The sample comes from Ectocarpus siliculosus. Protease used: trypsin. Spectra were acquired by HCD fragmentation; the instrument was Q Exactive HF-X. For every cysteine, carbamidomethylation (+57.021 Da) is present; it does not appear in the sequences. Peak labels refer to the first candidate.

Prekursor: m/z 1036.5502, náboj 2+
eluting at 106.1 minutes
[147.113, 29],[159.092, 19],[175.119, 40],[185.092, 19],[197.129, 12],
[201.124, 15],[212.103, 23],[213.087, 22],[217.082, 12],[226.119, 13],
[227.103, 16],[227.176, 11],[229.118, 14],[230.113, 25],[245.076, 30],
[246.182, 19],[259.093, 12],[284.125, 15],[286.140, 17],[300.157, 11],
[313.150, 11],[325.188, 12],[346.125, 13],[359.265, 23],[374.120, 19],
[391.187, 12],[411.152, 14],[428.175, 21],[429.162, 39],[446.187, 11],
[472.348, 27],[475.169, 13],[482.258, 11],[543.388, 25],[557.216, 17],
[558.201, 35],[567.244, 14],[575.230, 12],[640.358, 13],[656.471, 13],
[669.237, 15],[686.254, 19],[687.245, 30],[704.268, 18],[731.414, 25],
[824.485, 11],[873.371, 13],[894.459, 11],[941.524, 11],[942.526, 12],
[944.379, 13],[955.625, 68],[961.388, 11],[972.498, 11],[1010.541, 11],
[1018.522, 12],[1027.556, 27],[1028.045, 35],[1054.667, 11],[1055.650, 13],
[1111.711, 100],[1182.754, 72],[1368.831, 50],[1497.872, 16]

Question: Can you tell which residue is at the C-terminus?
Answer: K (lysine).

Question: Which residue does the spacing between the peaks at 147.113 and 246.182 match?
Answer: Spacing 99.069 -> valine (V), residue mass 99.068.

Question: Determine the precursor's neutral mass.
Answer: The expression (m/z − 1.00728) × 2 evaluates to 2071.086 Da.

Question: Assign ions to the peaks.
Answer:
mz,ion
147.11,y1
246.18,y2
359.27,y3
472.35,y4
543.39,y5
656.47,y6
955.63,y9
1111.71,y11
1182.75,y12
1368.83,y13
1497.87,y14
230.11,b2
446.19,b4
575.23,b5
704.27,b6
961.39,b8
212.10,b2-H2O
213.09,b2-NH3
313.15,b3-H2O
428.18,b4-H2O
429.16,b4-NH3
557.22,b5-H2O
558.20,b5-NH3
686.25,b6-H2O
687.25,b6-NH3
944.38,b8-NH3
1027.56,p-H2O^2+
1028.05,p-NH3^2+
217.08,internal-TD
227.18,internal-LL
245.08,internal-DE
259.09,internal-EE
286.14,internal-VGE
300.16,internal-GEL
346.13,internal-TDE
374.12,internal-DEE
475.17,internal-TDEE
159.09,W immonium

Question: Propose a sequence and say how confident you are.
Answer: QTTDEEWAGVGELLALLVK
Confidence: almost certain

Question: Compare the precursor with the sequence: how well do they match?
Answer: theoretical_mz=1036.5491; error=+1.0 ppm.